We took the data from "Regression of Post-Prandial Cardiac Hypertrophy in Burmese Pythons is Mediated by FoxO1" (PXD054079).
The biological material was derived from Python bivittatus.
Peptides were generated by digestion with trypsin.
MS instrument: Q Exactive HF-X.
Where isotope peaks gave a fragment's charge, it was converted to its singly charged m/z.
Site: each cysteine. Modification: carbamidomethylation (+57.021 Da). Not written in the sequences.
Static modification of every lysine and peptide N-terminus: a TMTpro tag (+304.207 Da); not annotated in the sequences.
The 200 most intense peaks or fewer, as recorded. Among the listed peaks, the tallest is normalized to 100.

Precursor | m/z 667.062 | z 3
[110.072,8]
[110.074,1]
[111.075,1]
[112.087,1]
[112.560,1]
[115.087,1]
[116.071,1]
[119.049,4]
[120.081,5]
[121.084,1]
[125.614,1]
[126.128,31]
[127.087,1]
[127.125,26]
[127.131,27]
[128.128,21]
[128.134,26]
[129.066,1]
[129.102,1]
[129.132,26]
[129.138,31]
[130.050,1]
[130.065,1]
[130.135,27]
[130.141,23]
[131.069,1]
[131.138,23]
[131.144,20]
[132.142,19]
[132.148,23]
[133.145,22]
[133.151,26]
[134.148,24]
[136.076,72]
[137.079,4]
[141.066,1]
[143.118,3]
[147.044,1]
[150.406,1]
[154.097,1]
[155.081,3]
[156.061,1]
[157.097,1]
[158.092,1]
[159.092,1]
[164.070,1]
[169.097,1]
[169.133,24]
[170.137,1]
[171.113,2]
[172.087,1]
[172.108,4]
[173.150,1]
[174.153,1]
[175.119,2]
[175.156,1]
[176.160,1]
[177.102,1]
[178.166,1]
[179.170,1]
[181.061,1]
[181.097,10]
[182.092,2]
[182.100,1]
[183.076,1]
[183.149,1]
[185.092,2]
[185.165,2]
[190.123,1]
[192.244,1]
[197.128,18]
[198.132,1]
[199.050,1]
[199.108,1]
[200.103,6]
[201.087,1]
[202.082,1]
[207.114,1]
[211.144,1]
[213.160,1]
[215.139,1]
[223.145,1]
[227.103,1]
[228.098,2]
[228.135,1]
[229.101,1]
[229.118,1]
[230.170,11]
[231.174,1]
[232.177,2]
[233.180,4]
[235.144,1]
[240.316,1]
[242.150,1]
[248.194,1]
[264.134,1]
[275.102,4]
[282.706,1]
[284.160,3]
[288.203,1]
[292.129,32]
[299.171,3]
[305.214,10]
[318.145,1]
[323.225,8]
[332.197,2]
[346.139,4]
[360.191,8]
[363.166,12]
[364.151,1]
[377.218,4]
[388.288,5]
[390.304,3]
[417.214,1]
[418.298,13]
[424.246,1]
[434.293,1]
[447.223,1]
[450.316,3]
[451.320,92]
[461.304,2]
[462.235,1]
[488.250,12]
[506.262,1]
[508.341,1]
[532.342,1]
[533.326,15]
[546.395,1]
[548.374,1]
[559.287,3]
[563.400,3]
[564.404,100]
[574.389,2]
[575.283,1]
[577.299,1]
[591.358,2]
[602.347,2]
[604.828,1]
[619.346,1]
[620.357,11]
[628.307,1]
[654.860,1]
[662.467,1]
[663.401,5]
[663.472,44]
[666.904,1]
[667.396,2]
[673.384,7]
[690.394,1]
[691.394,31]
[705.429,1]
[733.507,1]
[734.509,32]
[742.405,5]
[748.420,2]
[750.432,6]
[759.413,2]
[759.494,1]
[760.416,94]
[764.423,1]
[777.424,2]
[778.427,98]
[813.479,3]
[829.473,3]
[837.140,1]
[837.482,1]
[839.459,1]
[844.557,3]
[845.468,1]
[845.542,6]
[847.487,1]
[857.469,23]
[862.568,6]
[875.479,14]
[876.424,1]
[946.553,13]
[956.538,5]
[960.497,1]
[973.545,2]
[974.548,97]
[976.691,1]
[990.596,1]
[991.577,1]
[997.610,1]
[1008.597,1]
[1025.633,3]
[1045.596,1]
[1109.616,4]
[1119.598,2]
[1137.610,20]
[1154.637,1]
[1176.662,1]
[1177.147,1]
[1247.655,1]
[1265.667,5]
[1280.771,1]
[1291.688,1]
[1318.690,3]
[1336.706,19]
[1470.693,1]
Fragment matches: y1 +K = 451.32, y2 +L = 564.40, y2(2+) = 282.71, y3 +V = 663.47, y4 +A = 734.51, y5 +Q = 862.57, y6 +Y = 1025.63, b1 +I = 418.30, b2 +D = 533.33, b3 +S = 620.36, b4 +A = 691.39, b5 +S = 778.43, b6 +P = 875.48, b7 +V = 974.55, b8 +Y = 1137.61, b9 +Q = 1265.67, b10 +A = 1336.71, y1-NH3 = 434.29, y2-H2O = 546.40, y5-NH3 = 845.54, y6-NH3 = 1008.60, b3-H2O = 602.35, b4-H2O = 673.38, b5-H2O = 760.42, b6-H2O = 857.47, b7-H2O = 956.54, b8-H2O = 1119.60, b9-H2O = 1247.66, b10-H2O = 1318.69, a1 = 390.30, a4 = 663.40, a5 = 750.43, a6 = 847.49, a7 = 946.55, a8 = 1109.62, internal AV-CO = 143.12, internal SP-CO = 157.10, internal PV-CO = 169.13, internal AV = 171.11, internal QA-CO = 172.11, internal SP = 185.09, internal VL-CO = 185.17, internal PV = 197.13, internal QA = 200.10, internal VL = 213.16, internal YQ-CO = 264.13, internal SPV = 284.16, internal YQ = 292.13, internal QAV = 299.17, internal PVY = 360.19, internal YQA = 363.17, internal SPVY = 447.22, internal VYQA = 462.24, internal PVYQ = 488.25, internal PVYQA = 559.29, immonium Y = 136.08, tag ion = 305.21, reporter ion = 126.13, reporter ion = 127.13, reporter ion = 127.13, reporter ion = 128.13, reporter ion = 128.13, reporter ion = 129.13, reporter ion = 129.14, reporter ion = 130.14, reporter ion = 130.14, reporter ion = 131.14, reporter ion = 131.14, reporter ion = 132.14, reporter ion = 132.15, reporter ion = 133.15, reporter ion = 133.15, reporter ion = 134.15, immonium Y 13C = 137.08, internal PV-CO 13C = 170.14, internal PV 13C = 198.13
Peptide call: IDSASPVYQAVLK
Chance of being right: 99%
Source protein: LIM domain-binding protein 3-like isoform X1 (LOC103060090, A0A9F5MYT2)
Neutral mass: 1998.164 Da
Peptide ends: one end was not made by the enzyme